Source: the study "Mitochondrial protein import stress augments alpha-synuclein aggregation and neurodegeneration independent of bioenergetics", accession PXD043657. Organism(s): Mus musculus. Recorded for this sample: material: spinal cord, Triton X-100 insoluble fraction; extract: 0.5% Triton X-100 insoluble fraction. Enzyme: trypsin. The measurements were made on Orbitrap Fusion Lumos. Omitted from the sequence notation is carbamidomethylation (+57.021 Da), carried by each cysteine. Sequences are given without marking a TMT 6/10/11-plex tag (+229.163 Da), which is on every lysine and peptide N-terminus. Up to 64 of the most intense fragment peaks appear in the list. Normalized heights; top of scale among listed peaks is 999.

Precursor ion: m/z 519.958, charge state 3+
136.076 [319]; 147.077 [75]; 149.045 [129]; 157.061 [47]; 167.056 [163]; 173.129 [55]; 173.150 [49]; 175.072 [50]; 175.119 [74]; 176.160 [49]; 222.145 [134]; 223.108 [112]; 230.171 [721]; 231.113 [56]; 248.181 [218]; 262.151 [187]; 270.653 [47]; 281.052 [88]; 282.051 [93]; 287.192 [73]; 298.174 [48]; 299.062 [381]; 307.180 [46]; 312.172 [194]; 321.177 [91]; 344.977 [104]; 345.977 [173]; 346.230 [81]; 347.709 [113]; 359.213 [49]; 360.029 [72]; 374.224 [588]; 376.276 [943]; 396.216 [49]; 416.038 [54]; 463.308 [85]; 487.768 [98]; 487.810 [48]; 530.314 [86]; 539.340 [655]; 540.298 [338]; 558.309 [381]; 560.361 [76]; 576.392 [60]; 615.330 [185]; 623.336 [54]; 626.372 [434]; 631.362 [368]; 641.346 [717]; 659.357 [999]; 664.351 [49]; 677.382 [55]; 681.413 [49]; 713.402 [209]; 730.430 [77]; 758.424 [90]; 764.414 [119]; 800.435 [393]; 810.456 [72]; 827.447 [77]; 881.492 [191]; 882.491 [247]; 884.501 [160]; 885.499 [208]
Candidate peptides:
1) GSPSTVSSSYK [99%]
Bond coverage: 9 of 10
Protein match: Neurofilament medium polypeptide (Nefm, P08553)
Observed mass: 1556.852 Da
Identified fragments:
136.076 [319] [immonium Y]; 147.077 [75] [internal SS-CO]; 149.045 [129] [none]; 157.061 [47] [internal SS-H2O]; 167.056 [163] [none]; 173.129 [55] [none]; 173.150 [49] [none]; 175.072 [50] [internal SS]; 175.119 [74] [none]; 176.160 [49] [none]; 222.145 [134] [none]; 223.108 [112] [none]; 230.171 [721] [whole tag]; 231.113 [56] [none]; 248.181 [218] [none]; 262.151 [187] [none]; 270.653 [47] [none]; 281.052 [88] [none]; 282.051 [93] [none]; 287.192 [73] [b1]; 298.174 [48] [none]; 299.062 [381] [none]; 307.180 [46] [none]; 312.172 [194] [none]; 321.177 [91] [none]; 344.977 [104] [none]; 345.977 [173] [none]; 346.230 [81] [a2]; 347.709 [113] [none]; 359.213 [49] [none]; 360.029 [72] [none]; 374.224 [588] [b2]; 376.276 [943] [y1]; 396.216 [49] [none]; 416.038 [54] [none]; 463.308 [85] [none]; 487.768 [98] [none]; 487.810 [48] [none]; 530.314 [86] [a4]; 539.340 [655] [y2]; 540.298 [338] [b4-H2O]; 558.309 [381] [b4]; 560.361 [76] [none]; 576.392 [60] [none]; 615.330 [185] [none]; 623.336 [54] [none]; 626.372 [434] [y3]; 631.362 [368] [a5]; 641.346 [717] [b5-H2O]; 659.357 [999] [b5]; 664.351 [49] [none]; 677.382 [55] [none]; 681.413 [49] [none]; 713.402 [209] [y4]; 730.430 [77] [a6]; 758.424 [90] [b6]; 764.414 [119] [none]; 800.435 [393] [y5]; 810.456 [72] [none]; 827.447 [77] [b7-H2O]; 881.492 [191] [y6-H2O]; 882.491 [247] [none]; 884.501 [160] [none]; 885.499 [208] [none]